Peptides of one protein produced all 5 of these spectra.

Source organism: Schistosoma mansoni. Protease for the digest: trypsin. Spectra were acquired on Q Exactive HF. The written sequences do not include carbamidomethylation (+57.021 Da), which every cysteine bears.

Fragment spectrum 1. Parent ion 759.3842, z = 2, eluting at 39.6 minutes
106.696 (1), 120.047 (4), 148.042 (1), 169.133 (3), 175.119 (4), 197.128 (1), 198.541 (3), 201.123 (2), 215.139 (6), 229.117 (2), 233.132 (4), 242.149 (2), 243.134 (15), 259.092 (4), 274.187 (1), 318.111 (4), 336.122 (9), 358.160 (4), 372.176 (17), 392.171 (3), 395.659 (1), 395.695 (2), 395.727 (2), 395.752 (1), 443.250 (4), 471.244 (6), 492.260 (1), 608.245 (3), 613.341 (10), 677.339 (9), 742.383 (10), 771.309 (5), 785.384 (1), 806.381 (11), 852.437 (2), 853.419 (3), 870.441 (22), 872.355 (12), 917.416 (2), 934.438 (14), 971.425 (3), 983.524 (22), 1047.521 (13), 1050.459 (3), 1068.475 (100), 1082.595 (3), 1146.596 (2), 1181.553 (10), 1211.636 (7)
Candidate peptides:
- IEEVIQEGQAM(ox)VR (99%)
Peak identities:
175.119: y1
274.187: y2
492.260: y4
677.339: y6
806.381: y7
934.438: y8
1047.521: y9
1146.596: y10
243.134: b2
372.176: b3
471.244: b4
613.341: y6-CH4SO
742.383: y7-CH4SO
870.441: y8-CH4SO
917.416: y8-NH3
983.524: y9-CH4SO
1082.595: y10-CH4SO
1211.636: y11-CH4SO
215.139: a2
443.250: a4
358.160: int. EEV
Looks chimeric with: STM(ox)LPVTYSEGCR (2+), giving b3 336.122, y3 392.171, y5 608.245, y6 771.309, y7 872.355, y8 971.425, y9 1068.475, y10 1181.553

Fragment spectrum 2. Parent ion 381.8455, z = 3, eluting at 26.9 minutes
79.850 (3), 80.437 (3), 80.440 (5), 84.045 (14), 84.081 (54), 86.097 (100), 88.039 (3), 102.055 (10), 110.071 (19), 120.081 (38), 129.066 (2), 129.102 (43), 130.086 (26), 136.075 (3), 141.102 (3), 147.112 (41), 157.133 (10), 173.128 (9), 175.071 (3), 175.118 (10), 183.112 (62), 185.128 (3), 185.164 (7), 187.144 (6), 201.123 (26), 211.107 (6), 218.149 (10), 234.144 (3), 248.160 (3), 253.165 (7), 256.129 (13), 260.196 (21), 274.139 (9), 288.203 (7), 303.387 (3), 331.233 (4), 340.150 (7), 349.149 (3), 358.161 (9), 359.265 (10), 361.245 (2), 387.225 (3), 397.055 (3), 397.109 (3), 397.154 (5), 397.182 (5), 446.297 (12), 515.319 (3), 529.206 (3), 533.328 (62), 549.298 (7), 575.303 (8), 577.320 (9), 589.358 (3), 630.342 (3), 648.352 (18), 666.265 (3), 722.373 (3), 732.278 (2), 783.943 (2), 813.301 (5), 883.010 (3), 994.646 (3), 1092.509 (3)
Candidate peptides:
- M(ox)HHFDELAK (99%)
Peak identities:
147.112: y1
218.149: y2
331.233: y3
575.303: y5
722.373: y6
813.301: b6
129.102: y1-H2O
130.086: y1-NH3
201.123: y2-NH3
358.161: b3-CH4SO
529.206: int. HFDE
84.045: immonium E-H2O
84.081: immonium K-NH3
86.097: immonium L/I
88.039: immonium D
102.055: immonium E
110.071: immonium H
120.081: immonium F

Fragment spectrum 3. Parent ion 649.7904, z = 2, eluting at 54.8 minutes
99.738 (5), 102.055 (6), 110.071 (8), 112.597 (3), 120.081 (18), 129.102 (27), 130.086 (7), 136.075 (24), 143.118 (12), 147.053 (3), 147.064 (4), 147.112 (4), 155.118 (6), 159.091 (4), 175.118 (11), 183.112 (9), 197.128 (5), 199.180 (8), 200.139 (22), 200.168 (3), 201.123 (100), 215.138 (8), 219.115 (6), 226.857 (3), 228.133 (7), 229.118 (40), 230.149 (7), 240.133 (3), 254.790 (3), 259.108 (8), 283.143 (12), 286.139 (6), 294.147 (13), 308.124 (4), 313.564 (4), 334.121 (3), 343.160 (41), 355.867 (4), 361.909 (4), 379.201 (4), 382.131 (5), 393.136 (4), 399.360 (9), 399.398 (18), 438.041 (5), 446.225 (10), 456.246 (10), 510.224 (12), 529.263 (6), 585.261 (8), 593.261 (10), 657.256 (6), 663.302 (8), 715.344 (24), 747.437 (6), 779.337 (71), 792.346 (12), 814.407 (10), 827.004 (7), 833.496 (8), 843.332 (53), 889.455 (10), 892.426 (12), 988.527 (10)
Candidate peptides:
- DLNIWM(ox)TDM(ox)K (99%)
Peak identities:
147.112: y1
294.147: y2
510.224: y4
657.256: y5
843.332: y6
229.118: b2
343.160: b3
456.246: b4
129.102: y1-H2O
130.086: y1-NH3
230.149: y2-CH4SO
446.225: y4-CH4SO
593.261: y5-CH4SO
779.337: y6-CH4SO
892.426: y7-CH4SO
201.123: a2
159.091: immonium W

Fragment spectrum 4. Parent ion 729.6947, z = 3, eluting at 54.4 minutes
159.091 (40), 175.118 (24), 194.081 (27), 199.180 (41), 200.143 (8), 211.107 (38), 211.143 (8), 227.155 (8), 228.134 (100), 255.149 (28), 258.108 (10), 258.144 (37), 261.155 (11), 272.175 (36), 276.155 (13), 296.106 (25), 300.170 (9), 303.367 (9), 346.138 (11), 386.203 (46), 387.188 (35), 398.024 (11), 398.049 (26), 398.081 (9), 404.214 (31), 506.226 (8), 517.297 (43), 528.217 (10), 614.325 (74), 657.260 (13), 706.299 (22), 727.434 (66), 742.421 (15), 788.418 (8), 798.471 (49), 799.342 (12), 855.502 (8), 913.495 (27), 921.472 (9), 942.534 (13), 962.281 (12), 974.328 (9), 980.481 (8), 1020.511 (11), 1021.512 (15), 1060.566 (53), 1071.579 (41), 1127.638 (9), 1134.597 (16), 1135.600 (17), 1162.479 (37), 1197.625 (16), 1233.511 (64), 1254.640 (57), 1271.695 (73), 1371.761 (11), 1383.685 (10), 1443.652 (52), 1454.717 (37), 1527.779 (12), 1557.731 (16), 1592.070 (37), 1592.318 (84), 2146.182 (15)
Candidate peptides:
- VQADTFAAEGHFDAPIIQEK (99%)
Peak identities:
276.155: y2
404.214: y3
517.297: y4
727.434: y6
798.471: y7
913.495: y8
1060.566: y9
1197.625: y10
1254.640: y11
1383.685: y12
1454.717: y13
980.481: y18^2+
228.134: b2
258.144: y2-H2O
386.203: y3-H2O
387.188: y3-NH3
211.107: b2-NH3
258.108: int. AEG

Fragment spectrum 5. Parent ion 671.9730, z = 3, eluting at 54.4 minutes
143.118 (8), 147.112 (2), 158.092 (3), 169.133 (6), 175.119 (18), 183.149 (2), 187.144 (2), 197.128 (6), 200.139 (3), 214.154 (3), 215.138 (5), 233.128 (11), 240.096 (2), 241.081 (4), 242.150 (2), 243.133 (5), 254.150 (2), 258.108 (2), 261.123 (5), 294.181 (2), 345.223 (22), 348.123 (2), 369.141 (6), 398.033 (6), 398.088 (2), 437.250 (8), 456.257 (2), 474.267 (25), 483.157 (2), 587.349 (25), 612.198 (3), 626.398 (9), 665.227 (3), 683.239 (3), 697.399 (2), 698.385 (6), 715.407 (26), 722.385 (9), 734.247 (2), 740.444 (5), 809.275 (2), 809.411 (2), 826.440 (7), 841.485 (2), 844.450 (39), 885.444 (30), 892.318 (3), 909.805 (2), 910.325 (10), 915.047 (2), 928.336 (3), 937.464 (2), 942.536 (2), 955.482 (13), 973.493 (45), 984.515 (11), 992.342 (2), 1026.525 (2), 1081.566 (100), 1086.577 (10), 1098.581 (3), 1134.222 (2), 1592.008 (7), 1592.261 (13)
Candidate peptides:
- TSM(ox)M(ox)EASGTLEEQLEGIR (99%)
Peak identities:
175.119: y1
345.223: y3
474.267: y4
587.349: y5
294.181: y5^2+
715.407: y6
844.450: y7
973.493: y8
1086.577: y9
483.157: b4
612.198: b5
683.239: b6
928.336: b9
158.092: y1-NH3
456.257: y4-H2O
697.399: y6-H2O
698.385: y6-NH3
826.440: y7-H2O
955.482: y8-H2O
665.227: b6-H2O
809.275: b8-H2O
910.325: b9-H2O
187.144: int. TL-CO
197.128: int. TL-H2O
214.154: int. QL-CO
215.138: int. TL
240.096: int. EQ-H2O
242.150: int. QL
243.133: int. LE
258.108: int. EQ
348.123: int. M(ox)EA
Looks chimeric with: YPPVYAVDVYR (2+), giving b2 261.123, y3 437.250, y6 722.385, y7 885.444, y8 984.515, y9 1081.566

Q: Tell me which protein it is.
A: Spectrin alpha chain (A0A5K4F8H0).